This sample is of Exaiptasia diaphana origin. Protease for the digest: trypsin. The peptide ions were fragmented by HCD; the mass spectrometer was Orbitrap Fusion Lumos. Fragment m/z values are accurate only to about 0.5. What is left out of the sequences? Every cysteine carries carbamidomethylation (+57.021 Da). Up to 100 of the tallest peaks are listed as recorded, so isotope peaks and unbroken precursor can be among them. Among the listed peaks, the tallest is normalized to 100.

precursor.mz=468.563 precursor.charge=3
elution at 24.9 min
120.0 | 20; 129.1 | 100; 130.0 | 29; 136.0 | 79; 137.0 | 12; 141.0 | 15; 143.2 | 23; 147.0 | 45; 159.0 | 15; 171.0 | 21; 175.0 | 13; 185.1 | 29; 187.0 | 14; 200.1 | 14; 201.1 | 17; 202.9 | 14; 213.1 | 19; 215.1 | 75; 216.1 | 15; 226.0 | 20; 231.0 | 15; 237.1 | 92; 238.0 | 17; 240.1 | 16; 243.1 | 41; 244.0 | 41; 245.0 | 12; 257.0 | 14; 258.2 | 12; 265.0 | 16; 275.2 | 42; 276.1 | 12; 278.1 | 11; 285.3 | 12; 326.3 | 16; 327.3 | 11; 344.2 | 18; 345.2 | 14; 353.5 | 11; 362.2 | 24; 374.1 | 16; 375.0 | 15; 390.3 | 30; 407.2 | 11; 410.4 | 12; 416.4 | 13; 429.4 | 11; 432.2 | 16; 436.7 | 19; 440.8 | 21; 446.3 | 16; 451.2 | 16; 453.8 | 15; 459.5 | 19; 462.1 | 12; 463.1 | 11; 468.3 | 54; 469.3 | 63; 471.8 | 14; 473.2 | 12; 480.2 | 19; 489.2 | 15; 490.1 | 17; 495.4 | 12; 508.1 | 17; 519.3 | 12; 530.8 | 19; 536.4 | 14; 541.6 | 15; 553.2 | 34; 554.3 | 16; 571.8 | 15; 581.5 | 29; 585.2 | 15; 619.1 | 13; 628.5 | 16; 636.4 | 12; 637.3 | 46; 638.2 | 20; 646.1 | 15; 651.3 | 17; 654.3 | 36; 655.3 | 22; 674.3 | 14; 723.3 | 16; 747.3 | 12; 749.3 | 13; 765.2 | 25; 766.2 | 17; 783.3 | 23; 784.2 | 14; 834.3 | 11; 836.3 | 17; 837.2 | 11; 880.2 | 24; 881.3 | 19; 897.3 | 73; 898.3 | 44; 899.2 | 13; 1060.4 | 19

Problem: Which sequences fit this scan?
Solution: LETYNETYDKK
Est. probability: 99%

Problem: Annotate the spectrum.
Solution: {"129.1": "y1-H2O", "136.0": "Y immonium", "147.0": "y1", "215.1": "a2", "243.1": "b2", "275.2": "y2", "344.2": "b3", "390.3": "y3", "489.2": "b4-H2O", "530.8": "y8²⁺", "553.2": "y4", "554.3": "y4 13C", "581.5": "y9²⁺", "654.3": "y5", "783.3": "y6", "784.2": "y6 13C", "897.3": "y7", "898.3": "y7 13C", "1060.4": "y8"}

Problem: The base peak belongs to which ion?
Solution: Identity of m/z 129.1: y1-H2O - the last residue (K), charge 1+ after loss of water.